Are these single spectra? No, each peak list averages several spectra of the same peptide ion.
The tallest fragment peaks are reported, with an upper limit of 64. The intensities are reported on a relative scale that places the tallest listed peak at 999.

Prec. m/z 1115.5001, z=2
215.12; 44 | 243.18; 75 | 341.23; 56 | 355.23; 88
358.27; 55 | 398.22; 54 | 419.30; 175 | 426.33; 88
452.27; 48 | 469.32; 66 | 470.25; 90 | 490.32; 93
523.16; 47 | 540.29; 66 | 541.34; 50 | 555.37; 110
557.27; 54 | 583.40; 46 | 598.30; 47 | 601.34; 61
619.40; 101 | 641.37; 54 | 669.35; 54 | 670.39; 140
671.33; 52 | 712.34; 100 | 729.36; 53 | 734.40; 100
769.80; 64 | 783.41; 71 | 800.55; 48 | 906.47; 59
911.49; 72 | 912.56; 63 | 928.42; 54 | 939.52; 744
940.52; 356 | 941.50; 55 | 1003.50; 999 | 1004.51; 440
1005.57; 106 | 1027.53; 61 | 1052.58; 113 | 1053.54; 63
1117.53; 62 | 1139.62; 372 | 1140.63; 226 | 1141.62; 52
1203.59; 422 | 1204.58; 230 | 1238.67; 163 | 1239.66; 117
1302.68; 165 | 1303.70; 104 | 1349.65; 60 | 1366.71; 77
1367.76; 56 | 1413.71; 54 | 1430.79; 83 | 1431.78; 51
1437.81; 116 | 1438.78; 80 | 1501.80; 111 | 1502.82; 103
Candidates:
1) LEENDGAAQVSLPGDDEAPM[Oxidation]R - 99%
Calculated mass: 2228.9856 Da | Intensity explained: 51% | Bonds covered: 11 of 20 | Residues whose order the peaks leave open: L1-E2, E3-A7, S11-L12, G14-D15, P19-R21
Ions assigned:
215.12	a2
243.18	b2
355.23	b3-17
419.30	y3
469.32	b4-17
490.32	y4
583.40	b5-18
619.40	y5
641.37	b6-17
712.34	b7-17
729.36	b7
734.40	y6
783.41	b8-17
800.55	b8
906.47	y8
911.49	b9-17
928.42	b9
1003.50	y9
1004.51	y9 M+1
1027.53	b10
1203.59	y11
1204.58	y11 M+1
1302.68	y12
1303.70	y12 M+1
1413.71	y13-17
1430.79	y13
1431.78	y13 M+1
1501.80	y14
1502.82	y14 M+1

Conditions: Sample species: Zea mays. Peptides were fragmented with HCD. Low-resolution MS/MS; allow 0.5 m/z on fragment masses.